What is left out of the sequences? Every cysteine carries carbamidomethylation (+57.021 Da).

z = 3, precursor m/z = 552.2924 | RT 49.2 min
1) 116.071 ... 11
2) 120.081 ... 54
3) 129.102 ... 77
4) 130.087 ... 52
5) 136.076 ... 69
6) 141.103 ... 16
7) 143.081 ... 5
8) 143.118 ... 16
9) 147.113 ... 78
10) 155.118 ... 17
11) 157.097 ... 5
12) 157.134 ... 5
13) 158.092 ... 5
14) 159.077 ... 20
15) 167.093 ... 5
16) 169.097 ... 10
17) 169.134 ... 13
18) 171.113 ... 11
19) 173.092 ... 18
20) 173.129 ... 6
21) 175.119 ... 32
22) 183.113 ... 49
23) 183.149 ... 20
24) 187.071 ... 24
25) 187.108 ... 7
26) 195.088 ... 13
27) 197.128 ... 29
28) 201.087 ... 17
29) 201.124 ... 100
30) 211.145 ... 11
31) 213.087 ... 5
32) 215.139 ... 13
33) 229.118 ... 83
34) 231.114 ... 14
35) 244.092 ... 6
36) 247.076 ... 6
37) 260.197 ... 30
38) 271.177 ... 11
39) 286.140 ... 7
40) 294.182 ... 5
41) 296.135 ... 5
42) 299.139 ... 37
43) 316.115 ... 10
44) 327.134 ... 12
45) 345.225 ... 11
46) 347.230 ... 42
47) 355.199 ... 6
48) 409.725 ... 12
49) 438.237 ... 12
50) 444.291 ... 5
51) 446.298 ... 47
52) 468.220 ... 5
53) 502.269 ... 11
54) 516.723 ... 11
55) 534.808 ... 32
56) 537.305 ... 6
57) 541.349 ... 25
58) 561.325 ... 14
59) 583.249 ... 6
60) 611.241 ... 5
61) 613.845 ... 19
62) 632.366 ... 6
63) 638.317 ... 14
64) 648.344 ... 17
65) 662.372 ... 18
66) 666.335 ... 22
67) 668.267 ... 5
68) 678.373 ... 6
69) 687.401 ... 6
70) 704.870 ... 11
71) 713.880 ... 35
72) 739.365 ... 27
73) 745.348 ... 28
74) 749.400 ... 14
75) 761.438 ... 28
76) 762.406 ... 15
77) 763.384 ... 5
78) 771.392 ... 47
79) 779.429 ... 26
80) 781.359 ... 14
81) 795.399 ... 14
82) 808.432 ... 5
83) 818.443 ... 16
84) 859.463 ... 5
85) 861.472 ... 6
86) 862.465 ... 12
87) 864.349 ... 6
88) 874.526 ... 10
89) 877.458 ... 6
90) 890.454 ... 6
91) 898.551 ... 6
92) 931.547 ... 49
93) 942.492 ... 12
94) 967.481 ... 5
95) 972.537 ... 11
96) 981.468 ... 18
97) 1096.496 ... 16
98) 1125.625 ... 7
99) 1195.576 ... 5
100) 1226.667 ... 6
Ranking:
- IDAETGHGLVTDVSLK (99%)
Calculated monoisotopic mass: 1653.8574 Da
Mass error: -1.2 ppm
Matched intensity: 43%
Cleavages seen: 14 of 15
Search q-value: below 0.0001
From protein: CRISPR-associated protein, Csd3 family (csd3, Q1CWU3)
Residues: 33-48
Taxon: Myxococcus xanthus
Precursor neutral mass: 1653.855 Da
Explained peaks: 129.102 is y1-H2O, 130.087 is y1-NH3, 147.113 is y1, 201.124 is a2, 215.139 is y4-NH3(2+), 229.118 is b2, 260.197 is y2, 296.135 is internal TGH, 316.115 is internal DAE, 347.230 is y3, 446.298 is y4, 534.808 is y10(2+), 561.325 is y5, 613.845 is y12(2+), 662.372 is y6, 704.870 is y14-H2O(2+), 713.880 is y14(2+), 761.438 is y7, 771.392 is y15(2+), 874.526 is y8, 931.547 is y9, 1125.625 is y11, 1226.667 is y12
Apparently also in the isolation window: YYIEVYGAK/2 at m/z 553.28, with 327.134 is b2, 438.237 is y4, 537.305 is y5, 779.429 is y7, 942.492 is y8

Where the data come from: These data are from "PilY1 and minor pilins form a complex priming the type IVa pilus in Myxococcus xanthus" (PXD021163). This one is from Myxococcus xanthus DK 1622. Conditions of this sample: strain: DK1622 derivative. Proteins were digested with trypsin. Instrument | Q Exactive.